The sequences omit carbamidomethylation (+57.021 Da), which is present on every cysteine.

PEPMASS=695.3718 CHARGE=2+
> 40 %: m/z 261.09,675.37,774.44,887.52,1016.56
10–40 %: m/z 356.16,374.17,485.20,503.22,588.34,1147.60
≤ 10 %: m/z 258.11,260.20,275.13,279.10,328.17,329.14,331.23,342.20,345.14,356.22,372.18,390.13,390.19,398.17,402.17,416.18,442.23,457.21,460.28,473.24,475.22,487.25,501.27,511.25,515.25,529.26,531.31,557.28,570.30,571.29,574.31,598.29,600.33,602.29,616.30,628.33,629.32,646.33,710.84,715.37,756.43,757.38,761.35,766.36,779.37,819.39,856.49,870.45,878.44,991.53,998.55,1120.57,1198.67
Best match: ELMEIVSGAEALK (confidence 0.99)
Formula: C60H104N14O21S; Precursor error: +5.0 ppm; Intensity explained: 84%; Backbone bonds with an ion: 10 of 12; Source protein: ATP synthase gamma chain (atpG, Q1CX34); Protein's organism: Myxococcus xanthus; Residues whose order the peaks leave open: E1-L2, L12-K13
Identified fragments: internal GAE 258.11 | y2 260.20 | internal ME 261.09 | internal GAEA 329.14 | y3 331.23 | internal EIV 342.20 | internal SGAE 345.14 | b3-H2O 356.16 | b3 374.17 | y4 460.28 | internal MEIV 473.24 | a4 475.22 | b4-H2O 485.20 | b4 503.22 | y5 531.31 | y11++ 574.31 | y6 588.34 | b5-H2O 598.29 | b5 616.30 | y7 675.37 | b6 715.37 | y8 774.44 | y9 887.52 | y10-H2O 998.55 | y10 1016.56 | y11 1147.60

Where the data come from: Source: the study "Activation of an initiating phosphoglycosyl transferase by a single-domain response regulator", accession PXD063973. The sample is from Myxococcus xanthus DK 1622. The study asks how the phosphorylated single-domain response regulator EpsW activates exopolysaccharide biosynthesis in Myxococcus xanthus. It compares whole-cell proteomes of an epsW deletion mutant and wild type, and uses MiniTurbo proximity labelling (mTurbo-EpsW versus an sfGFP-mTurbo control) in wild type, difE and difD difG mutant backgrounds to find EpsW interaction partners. Recorded for this sample: strain: DK1622 background; material: cells. The protease here was trypsin. How were the spectra acquired? On Orbitrap Exploris 480, using HCD.